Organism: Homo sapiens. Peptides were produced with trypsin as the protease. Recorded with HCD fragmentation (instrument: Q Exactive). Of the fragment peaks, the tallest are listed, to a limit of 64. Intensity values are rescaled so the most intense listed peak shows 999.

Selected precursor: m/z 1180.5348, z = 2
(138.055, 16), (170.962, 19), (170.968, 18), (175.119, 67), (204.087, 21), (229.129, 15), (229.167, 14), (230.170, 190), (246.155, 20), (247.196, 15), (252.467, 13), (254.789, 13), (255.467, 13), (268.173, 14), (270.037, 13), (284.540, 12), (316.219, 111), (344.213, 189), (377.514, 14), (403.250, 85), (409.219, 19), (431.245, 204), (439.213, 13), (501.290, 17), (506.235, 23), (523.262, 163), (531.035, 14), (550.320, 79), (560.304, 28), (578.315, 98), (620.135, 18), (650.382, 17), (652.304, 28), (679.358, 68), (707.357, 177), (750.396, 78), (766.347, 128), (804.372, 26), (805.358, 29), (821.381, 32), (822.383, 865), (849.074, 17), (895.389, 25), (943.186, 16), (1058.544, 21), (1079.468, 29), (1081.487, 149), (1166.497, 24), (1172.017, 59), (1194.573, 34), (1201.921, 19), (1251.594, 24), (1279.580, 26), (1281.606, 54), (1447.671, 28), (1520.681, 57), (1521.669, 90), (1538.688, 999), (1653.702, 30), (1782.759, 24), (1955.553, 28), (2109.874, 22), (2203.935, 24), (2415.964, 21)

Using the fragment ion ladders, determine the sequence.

Precursor (2+) at m/z 1180.5348: neutral mass 2359.055 Da.

Reading the y ions from the C-terminus, with water plus a proton (19.018) as the start:
y1 175.119: +156.101 = R
y2 246.155: +71.036 = A
y3 409.219: +163.064 = Y
y4 523.262: +114.043 = N
y5 652.304: +129.042 = E
y6 766.347: +114.043 = N
y7 895.389: +129.042 = E
y(n) 1081.487: +186.098 = tentatively W, or S + V, order unknown
y(n) 1194.573: +113.086 = L/I
y(n) 1281.606: +87.033 = S
y(n) 1538.688: +257.082 = tentatively C(+57.02) + P, or E + Q, order unknown
y(n) 1653.702: +115.014 = D
y(n) 1782.759: +129.057 = E
MH+ minus the last y ion: 577.30 = an unresolved gap

For the b series, read from the N-terminus and start from a proton (1.007):
b1 344.213: +343.206 = N with the terminal +229.16
b2 431.245: +87.032 = S
b3 578.315: +147.070 = F
b4 707.357: +129.042 = E
b5 822.383: +115.026 = D
b7 1079.468: +257.085 = tentatively C(+57.02) + P, or E + Q, order unknown
b8 1166.497: +87.029 = S
b9 1279.580: +113.083 = L/I

Together the steps give (+229.16)-NSFED[257.085]SL[186.098]ENENYAR, with each open stretch written as its mass. L stands for leucine or isoleucine, which have the same mass.

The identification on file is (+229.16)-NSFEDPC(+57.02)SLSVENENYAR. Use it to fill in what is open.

- PC(+57.02): calculated 257.083, observed 257.085
- SV: calculated 186.100, observed 186.098
The peptide's calculated mass is 2359.059 Da.

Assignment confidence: 0.99
Peak annotations:
* 175.119 = y1+
* 246.155 = y2+
* 409.219 = y3+
* 523.262 = y4+
* 652.304 = y5+
* 766.347 = y6+
* 895.389 = y7+
* 1081.487 = y9+
* 1194.573 = y10+
* 1281.606 = y11+
* 1538.688 = y13+
* 1653.702 = y14+
* 1782.759 = y15+
* 344.213 = b1+
* 431.245 = b2+
* 578.315 = b3+
* 707.357 = b4+
* 822.383 = b5+
* 1079.468 = b7+
* 1166.497 = b8+
* 1279.580 = b9+
* 229.129 = y2-NH3+
* 506.235 = y4-NH3+
* 1520.681 = y13-H2O+
* 1521.669 = y13-NH3+
* 560.304 = b3-H2O+
* 804.372 = b5-H2O+
* 805.358 = b5-NH3+
* 1447.671 = b11-H2O+
* 316.219 = a1+
* 403.250 = a2+
* 550.320 = a3+
* 679.358 = a4+
* 1251.594 = a9+
* 1172.017 = precursor-NH3++
* 230.170 = cleaved tag